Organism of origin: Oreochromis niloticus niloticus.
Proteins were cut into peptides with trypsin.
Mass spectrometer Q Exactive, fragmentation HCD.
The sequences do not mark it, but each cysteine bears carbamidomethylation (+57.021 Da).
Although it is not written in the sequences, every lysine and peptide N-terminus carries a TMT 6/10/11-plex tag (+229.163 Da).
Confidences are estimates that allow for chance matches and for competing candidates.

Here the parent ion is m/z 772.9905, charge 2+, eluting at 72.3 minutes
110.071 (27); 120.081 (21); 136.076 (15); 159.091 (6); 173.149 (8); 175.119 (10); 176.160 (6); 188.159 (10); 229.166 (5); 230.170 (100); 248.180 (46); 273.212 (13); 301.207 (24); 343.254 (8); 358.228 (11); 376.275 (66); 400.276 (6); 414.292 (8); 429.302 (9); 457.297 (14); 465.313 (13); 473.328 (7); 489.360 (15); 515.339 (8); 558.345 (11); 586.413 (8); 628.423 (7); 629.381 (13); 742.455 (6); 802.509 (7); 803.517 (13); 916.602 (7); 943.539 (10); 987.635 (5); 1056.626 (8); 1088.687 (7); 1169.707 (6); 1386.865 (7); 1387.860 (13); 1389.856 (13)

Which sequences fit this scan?
AGVTALSNILK
Confidence: 99%

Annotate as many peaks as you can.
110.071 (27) [?]; 120.081 (21) [?]; 136.076 (15) [?]; 159.091 (6) [?]; 173.149 (8) [?]; 175.119 (10) [?]; 176.160 (6) [?]; 188.159 (10) [?]; 229.166 (5) [?]; 230.170 (100) [cleaved tag]; 248.180 (46) [?]; 273.212 (13) [a1]; 301.207 (24) [b1]; 343.254 (8) [?]; 358.228 (11) [b2]; 376.275 (66) [y1]; 400.276 (6) [?]; 414.292 (8) [?]; 429.302 (9) [a3]; 457.297 (14) [b3]; 465.313 (13) [?]; 473.328 (7) [?]; 489.360 (15) [y2]; 515.339 (8) [?]; 558.345 (11) [b4]; 586.413 (8) [?]; 628.423 (7) [?]; 629.381 (13) [b5]; 742.455 (6) [?]; 802.509 (7) [?]; 803.517 (13) [y5]; 916.602 (7) [y6]; 943.539 (10) [b8]; 987.635 (5) [y7]; 1056.626 (8) [b9]; 1088.687 (7) [y8]; 1169.707 (6) [b10]; 1386.865 (7) [?]; 1387.860 (13) [?]; 1389.856 (13) [?]